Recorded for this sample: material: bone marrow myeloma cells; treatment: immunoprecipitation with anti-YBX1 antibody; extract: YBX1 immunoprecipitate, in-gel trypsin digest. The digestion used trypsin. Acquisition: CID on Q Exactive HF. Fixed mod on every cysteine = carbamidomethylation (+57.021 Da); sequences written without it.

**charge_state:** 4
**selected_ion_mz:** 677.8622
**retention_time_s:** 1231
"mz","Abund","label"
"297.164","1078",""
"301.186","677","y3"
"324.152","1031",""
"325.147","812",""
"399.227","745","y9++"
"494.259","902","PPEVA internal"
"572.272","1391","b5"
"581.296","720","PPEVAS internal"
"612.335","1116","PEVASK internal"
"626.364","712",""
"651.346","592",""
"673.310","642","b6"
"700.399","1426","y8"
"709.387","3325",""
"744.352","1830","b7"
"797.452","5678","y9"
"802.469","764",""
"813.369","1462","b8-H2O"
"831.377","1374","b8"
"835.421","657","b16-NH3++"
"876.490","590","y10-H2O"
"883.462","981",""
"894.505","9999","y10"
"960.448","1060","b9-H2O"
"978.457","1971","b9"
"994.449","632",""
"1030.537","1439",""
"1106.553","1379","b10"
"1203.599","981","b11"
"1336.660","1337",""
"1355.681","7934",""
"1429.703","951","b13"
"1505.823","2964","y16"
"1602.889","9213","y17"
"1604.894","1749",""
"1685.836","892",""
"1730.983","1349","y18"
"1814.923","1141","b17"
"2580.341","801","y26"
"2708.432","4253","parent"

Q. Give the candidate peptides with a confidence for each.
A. KDVNDTASFKPPEVASKPPGASLAGPK (high, 99%)

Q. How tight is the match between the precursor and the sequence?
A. The expected m/z is 677.8618, making the error +0.6 ppm.